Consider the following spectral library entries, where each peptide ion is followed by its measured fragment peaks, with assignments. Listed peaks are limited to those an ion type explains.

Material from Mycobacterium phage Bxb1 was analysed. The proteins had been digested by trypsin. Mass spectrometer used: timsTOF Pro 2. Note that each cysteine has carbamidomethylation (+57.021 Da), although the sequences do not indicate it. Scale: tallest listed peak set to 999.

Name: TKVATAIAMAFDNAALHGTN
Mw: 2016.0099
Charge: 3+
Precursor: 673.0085
peakList:
  - [278.164, 89, "b6-NH3²⁺"]
  - [322.187, 112, "internal ALH"]
  - [378.731, 303, "b8²⁺"]
  - [428.189, 310, "y4"]
  - [448.203, 93, "y9-NH3²⁺"]
  - [456.709, 142, "y9²⁺"]
  - [501.299, 90, "b5"]
  - [530.246, 453, "y10²⁺"]
  - [541.269, 436, "y5"]
  - [565.764, 104, "y11²⁺"]
  - [572.338, 414, "b6"]
  - [601.817, 96, "b12-H2O²⁺"]
  - [610.821, 85, "b12²⁺"]
  - [612.307, 841, "y6"]
  - [622.773, 129, "y12-NH3²⁺"]
  - [631.282, 235, "y12²⁺"]
  - [667.003, 191, "precursor-H2O³⁺"]
  - [667.326, 234, "precursor-NH3³⁺"]
  - [667.412, 114, "b7-H2O"]
  - [667.841, 92, "b13²⁺"]
  - [683.345, 292, "y7"]
  - [685.423, 999, "b7"]
  - [703.358, 264, "b14²⁺"]
  - [730.375, 140, "b15-NH3²⁺"]
  - [756.458, 865, "b8"]
  - [797.388, 671, "y8"]
  - [887.494, 422, "b9"]
  - [895.385, 298, "y9-NH3"]
  - [912.410, 935, "y9"]
  - [934.483, 119, "b19-NH3²⁺"]
  - [942.990, 211, "b19²⁺"]
  - [958.535, 660, "b10"]
  - [1042.455, 125, "y10-NH3"]
  - [1059.487, 443, "y10"]
  - [1130.520, 253, "y11"]
  - [1261.565, 101, "y12"]
Confidence: 99%

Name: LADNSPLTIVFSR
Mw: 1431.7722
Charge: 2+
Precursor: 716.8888
peakList:
  - [300.153, 71, "b3"]
  - [301.114, 42, "internal ADN"]
  - [388.142, 34, "internal ADNS"]
  - [409.214, 123, "y3"]
  - [414.192, 73, "b4"]
  - [466.779, 137, "y8²⁺"]
  - [473.228, 34, "a5"]
  - [483.216, 100, "b5-H2O"]
  - [484.204, 81, "b5-NH3"]
  - [501.227, 275, "b5"]
  - [501.291, 65, "y9-H2O²⁺"]
  - [508.284, 336, "y4"]
  - [558.801, 32, "y10-NH3²⁺"]
  - [580.265, 28, "b6-H2O"]
  - [581.254, 28, "b6-NH3"]
  - [615.828, 25, "y11-H2O²⁺"]
  - [616.324, 36, "y11-NH3²⁺"]
  - [621.370, 192, "y5"]
  - [624.828, 25, "y11²⁺"]
  - [660.352, 50, "y12²⁺"]
  - [693.355, 24, "b7-H2O"]
  - [694.344, 36, "b7-NH3"]
  - [707.885, 82, "precursor-H2O²⁺"]
  - [708.382, 212, "precursor-NH3²⁺"]
  - [722.414, 371, "y6"]
  - [794.402, 25, "b8-H2O"]
  - [835.502, 137, "y7"]
  - [907.486, 29, "b9-H2O"]
  - [932.552, 999, "y8"]
  - [1019.589, 233, "y9"]
  - [1231.645, 43, "y11-NH3"]
  - [1248.643, 70, "y11"]
Confidence: 99%